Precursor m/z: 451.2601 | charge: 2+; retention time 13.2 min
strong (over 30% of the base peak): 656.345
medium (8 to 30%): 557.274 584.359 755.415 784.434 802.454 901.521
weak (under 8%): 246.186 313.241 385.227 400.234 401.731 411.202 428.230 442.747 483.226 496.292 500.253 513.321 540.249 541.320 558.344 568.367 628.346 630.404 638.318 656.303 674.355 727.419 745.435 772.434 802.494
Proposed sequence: VGDRIDVK (prob. 99%)
Mods: none
Formula: C38H68N12O13
Explained intensity: 80%
Bond coverage: 7 of 7
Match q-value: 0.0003
Neutral mass: 900.506 Da
Residues whose order the peaks leave open: none
Assignments: {"b6": 656.345, "parent": 901.521, "y7": 802.454, "b7": 755.415, "y7-H2O": 784.434, "b4": 428.230, "y6-H2O": 727.419, "y2": 246.186, "int(DRI)": 385.227, "y6": 745.435, "a5": 513.321, "y5": 630.404, "b5": 541.320, "int(DRID)": 500.253, "b4-NH3": 411.202, "y7 2+": 401.731, "parent-NH3 2+": 442.747, "a4": 400.234}

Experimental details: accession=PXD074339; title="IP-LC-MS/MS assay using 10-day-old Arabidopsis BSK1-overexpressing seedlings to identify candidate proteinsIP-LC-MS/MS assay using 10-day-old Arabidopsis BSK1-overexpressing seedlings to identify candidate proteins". Sample: Arabidopsis thaliana. Sample conditions: material: seedlings; time: 10 days; extract: anti-GFP immunoprecipitation. The protein sample was treated with trypsin for digestion. MS/MS on timsTOF Pro, fragmentation by CID.